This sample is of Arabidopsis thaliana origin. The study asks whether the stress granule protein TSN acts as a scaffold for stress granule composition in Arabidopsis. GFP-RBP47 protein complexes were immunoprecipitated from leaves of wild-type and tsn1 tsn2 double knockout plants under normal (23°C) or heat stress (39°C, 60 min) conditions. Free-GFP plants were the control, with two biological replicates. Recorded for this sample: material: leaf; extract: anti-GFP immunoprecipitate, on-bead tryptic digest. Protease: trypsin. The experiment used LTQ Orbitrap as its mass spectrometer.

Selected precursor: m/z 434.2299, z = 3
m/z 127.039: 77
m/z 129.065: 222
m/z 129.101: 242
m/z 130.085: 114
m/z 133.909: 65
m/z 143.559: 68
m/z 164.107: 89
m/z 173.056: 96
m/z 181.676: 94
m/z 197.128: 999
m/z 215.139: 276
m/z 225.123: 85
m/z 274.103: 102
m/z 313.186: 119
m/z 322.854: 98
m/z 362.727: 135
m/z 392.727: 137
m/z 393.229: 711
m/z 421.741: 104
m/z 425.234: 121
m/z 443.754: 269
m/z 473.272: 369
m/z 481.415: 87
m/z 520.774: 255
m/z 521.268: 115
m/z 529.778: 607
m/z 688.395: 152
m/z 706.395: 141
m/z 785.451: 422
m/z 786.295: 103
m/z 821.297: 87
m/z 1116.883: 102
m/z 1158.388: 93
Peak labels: 473.272 y4, 688.395 y6 +SK, 785.451 y7 +P, 393.229 y7²⁺, 443.754 y8²⁺ +T, 529.778 y10²⁺ +GD, 129.101 y1-H2O, 130.085 y1-NH3, 520.774 y10-H2O²⁺, 521.268 y10-NH3²⁺, 225.123 b2-H2O, 215.139 a2, 173.056 int GD, 274.103 int GDT, 313.186 int PSK
Candidate sequences:
1. EIGDTPSKPTQK, probability 90%
Chemical formula: C55H93N15O21 | Precursor error: +0.6 ppm | Intensity explained: 58% | Bond coverage: 5 of 11 | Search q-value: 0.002 | From protein: Peptidyl-prolyl cis-trans isomerase CYP57 (CYP57, Q6Q152) | Taxon: Arabidopsis thaliana | Neutral mass: 1299.668 Da | Stretches of unproven order: E1-I2, G3-D4, S7-K8, P9-K12